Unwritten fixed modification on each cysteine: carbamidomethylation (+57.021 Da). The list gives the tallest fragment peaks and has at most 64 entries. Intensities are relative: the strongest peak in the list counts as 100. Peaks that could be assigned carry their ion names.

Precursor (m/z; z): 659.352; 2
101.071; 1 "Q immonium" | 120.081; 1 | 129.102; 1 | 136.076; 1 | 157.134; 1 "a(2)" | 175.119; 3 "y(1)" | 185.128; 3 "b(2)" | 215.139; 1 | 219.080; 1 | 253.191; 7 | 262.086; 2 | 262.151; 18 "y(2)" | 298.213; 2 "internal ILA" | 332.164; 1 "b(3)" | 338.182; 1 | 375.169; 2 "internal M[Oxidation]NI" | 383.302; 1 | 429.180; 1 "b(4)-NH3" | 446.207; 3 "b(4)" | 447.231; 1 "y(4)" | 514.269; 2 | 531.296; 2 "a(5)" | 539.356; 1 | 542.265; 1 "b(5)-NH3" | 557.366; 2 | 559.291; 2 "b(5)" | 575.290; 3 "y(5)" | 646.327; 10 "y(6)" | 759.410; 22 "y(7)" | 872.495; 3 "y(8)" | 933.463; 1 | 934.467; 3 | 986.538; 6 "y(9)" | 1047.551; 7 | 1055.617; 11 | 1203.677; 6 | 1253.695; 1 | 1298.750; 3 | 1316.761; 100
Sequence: LAM[Oxidation]NILAQNASR (prob. 0.99)
Calculated monoisotopic mass: 1316.6871 Da | Matched intensity: 36% | Backbone bonds with an ion: 9 of 11 | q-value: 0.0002 | Source protein: 1-phosphatidylinositol 4,5-bisphosphate phosphodiesterase beta-3 (PLCB3, Q01970) | Protein positions: 138-149 | Species: Homo sapiens | Order not fixed by the main ion series: L1-A2, N9-A10

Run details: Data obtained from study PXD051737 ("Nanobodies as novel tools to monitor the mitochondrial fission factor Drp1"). The sample derives from Homo sapiens. Sample details: strain: U2OS; material: cell lysate pull-down (bound fraction); extract: nanotrap immunoprecipitation. enzyme=trypsin. Acquisition was done on Q Exactive HF. Fragment m/z values are singly charged equivalents where a charge could be assigned, and as recorded otherwise.